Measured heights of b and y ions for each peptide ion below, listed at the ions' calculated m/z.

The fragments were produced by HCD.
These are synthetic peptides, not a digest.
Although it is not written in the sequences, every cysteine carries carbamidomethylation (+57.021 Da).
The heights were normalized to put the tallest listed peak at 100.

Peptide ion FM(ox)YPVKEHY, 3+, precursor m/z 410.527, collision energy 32
182.08 36 = y1;
295.11 47 = b2;
319.14 69 = y2;
338.18 1 = y5++;
386.70 98 = y6++;
391.70 2 = b6++;
448.18 30 = y3;
458.17 38 = b3;
468.23 22 = y7++;
541.75 11 = y8++;
555.23 4 = b4;
576.28 59 = y4;
675.35 29 = y5;
772.40 100 = y6;
782.39 2 = b6;
935.46 4 = y7

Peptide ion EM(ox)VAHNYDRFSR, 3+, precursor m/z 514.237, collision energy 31
175.12 4 = y1;
277.09 11 = b2;
283.16 13 = y4++;
340.68 2 = y5++;
376.15 3 = b3;
409.22 4 = y3;
422.21 17 = y6++;
479.23 40 = y7++;
547.76 81 = y8++;
565.32 6 = y4;
583.28 100 = y9++;
632.81 97 = y10++;
706.33 2 = y11++

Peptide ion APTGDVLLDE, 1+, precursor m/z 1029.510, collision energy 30
148.06 4 = y1;
169.10 14 = b2;
263.09 10 = y2;
270.14 13 = b3;
327.17 10 = b4;
376.17 7 = y3;
442.19 89 = b5;
489.26 6 = y4;
541.26 100 = b6;
588.32 3 = y5;
654.35 92 = b7;
767.43 28 = b8;
882.46 21 = b9;
958.47 7 = y9

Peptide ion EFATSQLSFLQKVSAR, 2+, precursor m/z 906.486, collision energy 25
333.19 33 = y3;
732.91 67 = y13++;
768.43 67 = y14++;
1035.59 100 = y9;
1148.68 67 = y10

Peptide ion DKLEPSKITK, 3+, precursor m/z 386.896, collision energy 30
147.11 33 = y1;
244.13 30 = b2;
245.17 7 = y4++;
248.16 45 = y2;
337.22 100 = y6++;
357.21 24 = b3;
361.24 37 = y3;
458.28 16 = y8++;
486.26 51 = b4;
489.34 23 = y4;
576.37 28 = y5;
673.42 82 = y6;
802.47 7 = y7

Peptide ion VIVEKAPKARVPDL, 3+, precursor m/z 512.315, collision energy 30
132.10 5 = y1;
213.16 15 = b2;
344.18 3 = y3;
448.27 4 = y8++;
483.79 4 = y9++;
547.84 11 = y10++;
612.36 15 = y11++;
661.89 100 = y12++;
670.39 3 = y6;
702.42 3 = b13++;
718.44 22 = y13++;
895.54 15 = y8;
966.57 5 = y9;
1094.67 1 = y10

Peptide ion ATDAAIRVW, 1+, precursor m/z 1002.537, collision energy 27
288.12 1 = b3;
304.17 1 = y2;
359.16 4 = b4;
430.19 14 = b5;
460.27 3 = y3;
543.28 7 = b6;
573.35 2 = y4;
644.39 2 = y5;
699.38 22 = b7;
715.42 100 = y6;
798.45 18 = b8;
830.45 5 = y7